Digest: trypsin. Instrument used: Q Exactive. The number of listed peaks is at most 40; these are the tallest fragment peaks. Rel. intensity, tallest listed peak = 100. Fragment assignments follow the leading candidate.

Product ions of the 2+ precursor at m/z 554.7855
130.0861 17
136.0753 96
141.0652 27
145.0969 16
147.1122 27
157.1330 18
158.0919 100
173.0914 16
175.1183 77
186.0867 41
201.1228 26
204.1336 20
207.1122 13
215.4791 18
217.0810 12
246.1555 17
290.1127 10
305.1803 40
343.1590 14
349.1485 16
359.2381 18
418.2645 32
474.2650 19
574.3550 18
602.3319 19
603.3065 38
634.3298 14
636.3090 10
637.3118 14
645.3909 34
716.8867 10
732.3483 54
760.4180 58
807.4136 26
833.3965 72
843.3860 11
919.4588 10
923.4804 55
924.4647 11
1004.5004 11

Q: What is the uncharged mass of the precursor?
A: From (m/z − 1.00728) × 2 we get 1107.556 Da.

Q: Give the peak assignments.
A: 147.11 -> y1 +K, 204.13 -> y2 +G, 305.18 -> y3 +T, 418.26 -> y4 +L, 574.36 -> y6 +GV, 645.39 -> y7 +A, 760.42 -> y8 +D, 923.48 -> y9 +Y, 186.09 -> b2 +NA, 349.15 -> b3 +Y, 130.09 -> y1-NH3, 158.09 -> a2, 343.16 -> internal DAGV, 136.08 -> immonium Y

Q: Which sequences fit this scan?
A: NAYDAGVLTGK (confident, 99%)